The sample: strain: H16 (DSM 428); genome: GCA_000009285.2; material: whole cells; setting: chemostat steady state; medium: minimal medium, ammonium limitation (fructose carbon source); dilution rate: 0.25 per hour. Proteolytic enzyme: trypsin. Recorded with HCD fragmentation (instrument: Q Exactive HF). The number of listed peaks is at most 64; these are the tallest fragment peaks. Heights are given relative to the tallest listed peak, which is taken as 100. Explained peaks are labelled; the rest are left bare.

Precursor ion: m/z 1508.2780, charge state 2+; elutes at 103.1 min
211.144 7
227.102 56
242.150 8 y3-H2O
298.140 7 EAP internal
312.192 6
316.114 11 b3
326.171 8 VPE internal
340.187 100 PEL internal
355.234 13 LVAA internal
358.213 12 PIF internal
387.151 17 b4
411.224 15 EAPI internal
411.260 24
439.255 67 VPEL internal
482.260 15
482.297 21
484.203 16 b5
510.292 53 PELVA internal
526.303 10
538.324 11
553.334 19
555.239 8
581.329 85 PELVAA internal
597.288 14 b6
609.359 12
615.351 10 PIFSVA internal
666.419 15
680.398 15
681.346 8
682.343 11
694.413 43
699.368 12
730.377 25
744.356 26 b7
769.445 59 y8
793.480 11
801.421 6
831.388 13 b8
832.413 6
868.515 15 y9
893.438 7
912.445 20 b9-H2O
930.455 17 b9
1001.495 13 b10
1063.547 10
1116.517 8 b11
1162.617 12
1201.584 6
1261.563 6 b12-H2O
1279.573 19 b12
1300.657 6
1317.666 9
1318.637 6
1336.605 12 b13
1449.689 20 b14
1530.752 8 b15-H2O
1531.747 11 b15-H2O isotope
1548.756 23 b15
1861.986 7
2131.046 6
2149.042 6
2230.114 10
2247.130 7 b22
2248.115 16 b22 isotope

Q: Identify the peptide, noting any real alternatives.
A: DAEAPIFSVADYGLVGDLNTVVPELVAALG
Posterior probability: 99%

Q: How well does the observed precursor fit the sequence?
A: Calc. m/z 1508.2817, error -2.4 ppm.